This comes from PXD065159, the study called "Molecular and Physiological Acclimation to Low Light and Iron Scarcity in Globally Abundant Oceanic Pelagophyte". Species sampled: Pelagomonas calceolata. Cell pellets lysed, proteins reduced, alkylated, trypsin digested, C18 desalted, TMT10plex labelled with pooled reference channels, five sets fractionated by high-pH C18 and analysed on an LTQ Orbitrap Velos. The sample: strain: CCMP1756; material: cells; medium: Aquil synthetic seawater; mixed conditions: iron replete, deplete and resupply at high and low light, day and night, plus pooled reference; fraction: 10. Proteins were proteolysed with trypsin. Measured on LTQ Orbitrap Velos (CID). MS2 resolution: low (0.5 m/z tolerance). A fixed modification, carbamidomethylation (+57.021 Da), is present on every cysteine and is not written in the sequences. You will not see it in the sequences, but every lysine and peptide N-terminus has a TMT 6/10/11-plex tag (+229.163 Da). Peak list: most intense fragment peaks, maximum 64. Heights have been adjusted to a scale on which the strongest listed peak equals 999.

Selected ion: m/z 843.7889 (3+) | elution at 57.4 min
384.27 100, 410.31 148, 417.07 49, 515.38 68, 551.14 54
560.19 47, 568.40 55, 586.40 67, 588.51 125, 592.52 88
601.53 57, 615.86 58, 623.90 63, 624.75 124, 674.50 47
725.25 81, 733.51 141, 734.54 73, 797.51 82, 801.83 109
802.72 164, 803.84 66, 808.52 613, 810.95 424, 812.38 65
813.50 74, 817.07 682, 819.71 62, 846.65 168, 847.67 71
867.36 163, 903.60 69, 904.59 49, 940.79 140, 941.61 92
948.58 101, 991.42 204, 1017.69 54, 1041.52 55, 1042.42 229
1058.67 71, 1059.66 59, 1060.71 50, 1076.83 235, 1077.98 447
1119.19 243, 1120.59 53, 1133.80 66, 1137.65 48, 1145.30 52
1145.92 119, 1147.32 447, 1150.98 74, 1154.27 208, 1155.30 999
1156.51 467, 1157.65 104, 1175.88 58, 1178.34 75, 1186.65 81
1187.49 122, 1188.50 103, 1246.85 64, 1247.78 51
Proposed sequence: M[+15.9949]ATTFIGNTTAVQETWKR - high, 99%
PTMs: oxidation on M1
Monoisotopic mass: 2528.3463 Da
Matched intensity: 19%
Backbone bonds with an ion: 11 of 17
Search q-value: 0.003
Neutral mass: 2528.345 Da
Stretches of unproven order: M1-A2, I6-N8, V12-Q13, T15-K17
Fragment matches:
384.27 100 = ?, 410.31 148 = y4 2+, 417.07 49 = ?, 515.38 68 = y2-NH3, 551.14 54 = ?
560.19 47 = ?, 568.40 55 = ?, 586.40 67 = ?, 588.51 125 = y7 2+, 592.52 88 = ?
601.53 57 = ?, 615.86 58 = ?, 623.90 63 = y8 2+, 624.75 124 = ?, 674.50 47 = y9 2+
725.25 81 = y10 2+, 733.51 141 = ?, 734.54 73 = ?, 797.51 82 = b5, 801.83 109 = ?
802.72 164 = ?, 803.84 66 = ?, 808.52 613 = ?, 810.95 424 = ?, 812.38 65 = ?
813.50 74 = ?, 817.07 682 = ?, 819.71 62 = ?, 846.65 168 = ?, 847.67 71 = ?
867.36 163 = y13 2+, 903.60 69 = ?, 904.59 49 = ?, 940.79 140 = y14 2+, 941.61 92 = ?
948.58 101 = y5, 991.42 204 = y15 2+, 1017.69 54 = ?, 1041.52 55 = y16 2+, 1042.42 229 = ?
1058.67 71 = y6-H2O, 1059.66 59 = ?, 1060.71 50 = ?, 1076.83 235 = y6 or y17 2+, 1077.98 447 = ?
1119.19 243 = ?, 1120.59 53 = ?, 1133.80 66 = ?, 1137.65 48 = ?, 1145.30 52 = ?
1145.92 119 = ?, 1147.32 447 = ?, 1150.98 74 = ?, 1154.27 208 = ?, 1155.30 999 = ?
1156.51 467 = ?, 1157.65 104 = ?, 1175.88 58 = ?, 1178.34 75 = b17 2+, 1186.65 81 = ?
1187.49 122 = ?, 1188.50 103 = ?, 1246.85 64 = y8, 1247.78 51 = y8 M+1